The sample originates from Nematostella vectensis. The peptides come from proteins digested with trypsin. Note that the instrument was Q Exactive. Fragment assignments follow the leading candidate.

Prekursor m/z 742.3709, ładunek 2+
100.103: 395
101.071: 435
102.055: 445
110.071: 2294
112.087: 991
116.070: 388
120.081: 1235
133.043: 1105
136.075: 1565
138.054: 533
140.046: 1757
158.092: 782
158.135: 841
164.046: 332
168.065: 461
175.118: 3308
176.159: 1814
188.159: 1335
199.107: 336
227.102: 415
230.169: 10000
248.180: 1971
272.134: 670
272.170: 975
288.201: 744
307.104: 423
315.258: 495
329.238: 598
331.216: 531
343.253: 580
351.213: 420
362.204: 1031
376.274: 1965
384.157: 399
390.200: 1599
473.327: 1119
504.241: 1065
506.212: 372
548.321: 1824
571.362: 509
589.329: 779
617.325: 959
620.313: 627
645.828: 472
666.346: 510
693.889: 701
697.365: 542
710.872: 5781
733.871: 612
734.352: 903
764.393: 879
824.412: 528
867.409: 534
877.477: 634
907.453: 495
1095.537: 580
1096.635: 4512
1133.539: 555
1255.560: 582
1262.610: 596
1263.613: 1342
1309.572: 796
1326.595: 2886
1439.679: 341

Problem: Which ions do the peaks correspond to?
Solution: 112.087 (imm R-NH3), 120.081 (imm F), 133.043 (imm C(cam)), 158.092 (y1-NH3), 175.118 (y1), 230.169 (intact tag), 272.134 (y2-NH3), 362.204 (a1), 390.200 (b1), 504.241 (b2), 506.212 (y4), 589.329 (a3), 617.325 (b3), 764.393 (b4), 867.409 (y7), 877.477 (b5)

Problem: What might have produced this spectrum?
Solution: (tmt)-C(cam)NIFITGC(cam)NR (high, 99%)

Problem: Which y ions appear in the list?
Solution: y1, y4 and y7.

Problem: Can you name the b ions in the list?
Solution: b1, b2, b3, b4 and b5.

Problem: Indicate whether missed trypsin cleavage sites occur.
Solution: Zero missed sites.

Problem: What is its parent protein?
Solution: C-factor (NEMVEDRAFT_v1g139364, A7SZQ6), residues 6 to 15; the same sequence is also encoded elsewhere (other genes: 4).